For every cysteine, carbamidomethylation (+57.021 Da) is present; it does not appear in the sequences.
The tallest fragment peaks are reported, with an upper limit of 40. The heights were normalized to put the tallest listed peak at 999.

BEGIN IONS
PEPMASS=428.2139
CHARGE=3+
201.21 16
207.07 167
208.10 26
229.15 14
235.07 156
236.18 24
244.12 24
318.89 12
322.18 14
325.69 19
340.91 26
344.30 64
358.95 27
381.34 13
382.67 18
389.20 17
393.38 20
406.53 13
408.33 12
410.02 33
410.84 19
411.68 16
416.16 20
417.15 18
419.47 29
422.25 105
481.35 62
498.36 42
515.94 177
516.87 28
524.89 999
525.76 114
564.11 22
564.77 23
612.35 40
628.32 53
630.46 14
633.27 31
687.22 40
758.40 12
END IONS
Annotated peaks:
ion	m/z
y5	633.27
y8 2+	481.35
y9 2+	524.89
b2	235.07
y9-H2O 2+	515.94
a2	207.07
prec-H2O 3+	422.25
Proposed peptides:
1. SFSLSKDEVDR (fairly confident, 95%)
Formula: C54H87N15O21
Theoretical neutral mass: 1281.6201 Da
Precursor error: -0.2 ppm
Matched intensity: 66%
Cleavages seen: 3 of 10
Protein: Germin-like protein (KP509_15G000200, A0A8T2T4Q7)
Residues: 210-220
Protein's organism: Ceratopteris richardii
Neutral mass: 1281.620 Da
Order taken from the database: S1-F2, L4-K6, D7-R11

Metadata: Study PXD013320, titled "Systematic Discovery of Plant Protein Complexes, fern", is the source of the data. Material from Ceratopteris richardii was analysed. Conditions of this sample: run type: fraction series; material: frond extract; extract: native extract, size exclusion chromatography. The peptides come from proteins digested with trypsin. Spectrometer: Orbitrap Fusion. Fragment masses are of low resolution, good to about 0.5 m/z.